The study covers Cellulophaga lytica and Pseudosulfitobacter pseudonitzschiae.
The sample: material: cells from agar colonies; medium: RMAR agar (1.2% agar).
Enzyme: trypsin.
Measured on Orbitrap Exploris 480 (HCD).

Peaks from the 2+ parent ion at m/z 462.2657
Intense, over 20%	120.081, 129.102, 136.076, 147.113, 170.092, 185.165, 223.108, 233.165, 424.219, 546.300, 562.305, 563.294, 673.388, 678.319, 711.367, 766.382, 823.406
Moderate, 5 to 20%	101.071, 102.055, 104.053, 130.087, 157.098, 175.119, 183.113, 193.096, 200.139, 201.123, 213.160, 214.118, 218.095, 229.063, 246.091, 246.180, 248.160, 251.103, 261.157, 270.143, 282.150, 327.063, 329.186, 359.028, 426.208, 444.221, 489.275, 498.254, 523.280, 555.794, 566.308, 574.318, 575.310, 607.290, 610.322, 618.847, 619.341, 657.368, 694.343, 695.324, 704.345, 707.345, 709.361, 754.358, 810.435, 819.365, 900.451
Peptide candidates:
#1 IVTSVYNK: 0.99
Modified residues: none; Elemental formula: C42H70N10O13; Error: +4.8 ppm; Explained intensity: 32%; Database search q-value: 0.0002; Source protein: starch synthase (Celly_1050, F0RES4); Taxon: Cellulophaga lytica; Neutral mass: 922.517 Da; Order taken from the database: S4-V5
Ion assignments: y1-H2O = 129.102 | y1-NH3 = 130.087 | Imm-Y = 136.076 | y1 = 147.113 | a2 = 185.165 | b2 = 213.160 | y2 = 261.157 | y3 = 424.219 | y5 = 610.322 | y6-NH3 = 694.343 | y6 = 711.367 | y7 = 810.435